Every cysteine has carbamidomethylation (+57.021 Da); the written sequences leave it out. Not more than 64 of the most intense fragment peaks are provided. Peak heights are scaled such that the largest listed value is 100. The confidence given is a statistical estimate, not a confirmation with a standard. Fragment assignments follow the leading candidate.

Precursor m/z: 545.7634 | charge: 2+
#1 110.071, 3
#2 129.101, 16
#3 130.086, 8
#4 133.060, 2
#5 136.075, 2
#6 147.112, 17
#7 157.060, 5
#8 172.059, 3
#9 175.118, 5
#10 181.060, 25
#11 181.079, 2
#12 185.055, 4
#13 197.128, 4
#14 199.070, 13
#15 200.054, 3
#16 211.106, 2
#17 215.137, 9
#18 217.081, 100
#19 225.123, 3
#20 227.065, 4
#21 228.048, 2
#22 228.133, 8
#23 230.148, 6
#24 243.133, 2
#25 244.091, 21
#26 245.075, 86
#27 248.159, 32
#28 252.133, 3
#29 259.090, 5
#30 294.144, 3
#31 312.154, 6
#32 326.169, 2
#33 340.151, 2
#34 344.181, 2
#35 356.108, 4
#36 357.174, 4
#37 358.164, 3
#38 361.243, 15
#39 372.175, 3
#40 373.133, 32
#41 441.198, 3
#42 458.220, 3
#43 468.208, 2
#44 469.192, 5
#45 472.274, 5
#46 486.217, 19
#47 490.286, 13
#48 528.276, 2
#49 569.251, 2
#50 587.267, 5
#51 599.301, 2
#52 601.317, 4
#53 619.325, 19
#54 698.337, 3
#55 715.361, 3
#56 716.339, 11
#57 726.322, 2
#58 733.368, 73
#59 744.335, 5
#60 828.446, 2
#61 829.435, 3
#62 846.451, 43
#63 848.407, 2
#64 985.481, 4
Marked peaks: y1 +K (147.112), y2 +T (248.159), y3 +I (361.243), y4 +E (490.286), y5 +E (619.325), y6 +N (733.368), y7 +I (846.451), b2 +DE (245.075), y1-H2O (129.101), y1-NH3 (130.086), y2-H2O (230.148), y4-H2O (472.274), y5-H2O (601.317), y6-H2O (715.361), y6-NH3 (716.339), y7-H2O (828.446), b2-H2O (227.065), b3-H2O (340.151), a2 (217.081), int IT-H2O (197.128), int IT (215.137), int EI-H2O (225.123), int IN (228.133), int EI (243.133), int NE (244.091), int EE (259.090), int EIT-H2O (326.169), int EIT (344.181), int EIN (357.174), int EEI (372.175), int NEE (373.133), int EINE (486.217)
Possible identities:
1) DEINEEITK	99%
Chemical formula: C45H75N11O20; Monoisotopic mass: 1089.5190 Da; Error: -6.2 ppm; Explained intensity: 81%; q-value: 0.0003; Measured neutral mass: 1089.512 Da

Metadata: Protease used: trypsin. Note that the data were acquired on Orbitrap Exploris 480 with HCD fragmentation.